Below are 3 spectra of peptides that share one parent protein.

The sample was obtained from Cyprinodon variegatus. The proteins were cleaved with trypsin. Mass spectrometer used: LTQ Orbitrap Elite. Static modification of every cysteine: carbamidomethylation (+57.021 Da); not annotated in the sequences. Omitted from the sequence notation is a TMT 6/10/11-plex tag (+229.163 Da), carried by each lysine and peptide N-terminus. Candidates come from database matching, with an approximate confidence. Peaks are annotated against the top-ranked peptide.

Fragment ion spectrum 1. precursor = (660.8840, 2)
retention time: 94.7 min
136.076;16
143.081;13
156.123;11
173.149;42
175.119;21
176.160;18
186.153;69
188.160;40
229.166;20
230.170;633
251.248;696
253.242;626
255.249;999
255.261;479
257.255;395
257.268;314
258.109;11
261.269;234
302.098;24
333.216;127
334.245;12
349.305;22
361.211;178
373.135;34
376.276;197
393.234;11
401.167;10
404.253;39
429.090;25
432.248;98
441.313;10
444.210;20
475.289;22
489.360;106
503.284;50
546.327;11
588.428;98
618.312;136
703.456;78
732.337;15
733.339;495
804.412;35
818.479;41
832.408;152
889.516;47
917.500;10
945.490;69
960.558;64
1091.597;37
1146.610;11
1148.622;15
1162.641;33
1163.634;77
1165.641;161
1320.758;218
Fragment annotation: 230.170 intact tag; 733.339 b5; 1320.758 precursor; 376.276 y1; 361.211 b1; 832.408 b6; 618.312 b4; 333.216 a1; 489.360 y2; 588.428 y3; 432.248 b2; 703.456 y4; 945.490 b7; 960.558 y7; 503.284 b3; 889.516 y6; 818.479 y5; 404.253 a2; 804.412 a6; 373.135 internal AADD; 302.098 internal ADD; 475.289 a3; 258.109 internal AAD; 917.500 a7; 401.167 internal ADDV
Best hit: MAADDVIK
Match confidence: 99%

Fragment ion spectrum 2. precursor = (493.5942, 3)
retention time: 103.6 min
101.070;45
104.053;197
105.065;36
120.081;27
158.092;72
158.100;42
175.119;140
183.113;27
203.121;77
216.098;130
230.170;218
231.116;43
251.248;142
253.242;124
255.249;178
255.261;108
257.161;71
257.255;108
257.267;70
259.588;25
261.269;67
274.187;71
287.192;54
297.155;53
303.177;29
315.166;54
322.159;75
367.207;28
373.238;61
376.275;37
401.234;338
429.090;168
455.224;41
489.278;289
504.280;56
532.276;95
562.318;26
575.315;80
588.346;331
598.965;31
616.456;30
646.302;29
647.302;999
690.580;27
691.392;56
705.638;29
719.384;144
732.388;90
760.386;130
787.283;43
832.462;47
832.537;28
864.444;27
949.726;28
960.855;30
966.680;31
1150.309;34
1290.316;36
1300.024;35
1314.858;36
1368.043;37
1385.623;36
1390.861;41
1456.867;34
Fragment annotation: 647.302 b4; 401.234 b2; 588.346 y5; 489.278 y4; 230.170 intact tag; 104.053 imm. M; 719.384 y6; 175.119 y1; 760.386 b5; 216.098 internal SQ; 532.276 b3; 732.388 a5; 203.121 internal MV-CO; 158.092 y1-NH3; 257.161 y2-NH3; 274.187 y2; 373.238 a2; 504.280 a3; 315.166 internal VSQ; 287.192 b1; 297.155 internal VSQ-H2O; 101.070 imm. Q; 231.116 internal MV
Best hit: GNMDLMVSQVR
Match confidence: 99%

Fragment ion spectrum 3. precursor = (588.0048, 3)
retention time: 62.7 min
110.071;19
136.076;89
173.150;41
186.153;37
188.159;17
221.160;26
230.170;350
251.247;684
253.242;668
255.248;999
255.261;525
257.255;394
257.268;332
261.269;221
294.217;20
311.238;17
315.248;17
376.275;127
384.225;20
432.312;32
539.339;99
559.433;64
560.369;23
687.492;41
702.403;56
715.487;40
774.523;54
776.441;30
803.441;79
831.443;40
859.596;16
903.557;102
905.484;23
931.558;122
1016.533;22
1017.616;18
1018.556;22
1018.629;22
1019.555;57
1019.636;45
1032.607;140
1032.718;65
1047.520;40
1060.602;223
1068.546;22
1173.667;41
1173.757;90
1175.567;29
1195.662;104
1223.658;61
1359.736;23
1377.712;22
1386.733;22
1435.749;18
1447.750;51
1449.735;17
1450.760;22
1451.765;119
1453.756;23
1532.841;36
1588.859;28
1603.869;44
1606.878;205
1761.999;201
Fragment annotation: 230.170 intact tag; 1060.602 b5; 1761.999 precursor; 1032.607 a5; 376.275 y1; 931.558 b4; 539.339 y2; 136.076 imm. Y; 559.433 a1; 1223.658 b6; 702.403 y3; 774.523 a3; 687.492 a2; 831.443 y4; 1047.520 y6; 715.487 b2; 1175.567 y7; 1386.733 b7; 294.217 b1^2
Best hit: KQSEEYYK
Match confidence: 99%

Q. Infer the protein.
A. Kynurenine formamidase (AFMID, A0A3Q2DD51).

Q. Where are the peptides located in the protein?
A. MAADDVIK (25-32), GNMDLMVSQVR (121-131), KQSEEYYK (242-249).

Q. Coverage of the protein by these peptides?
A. Covered residues: 27/293 (9%).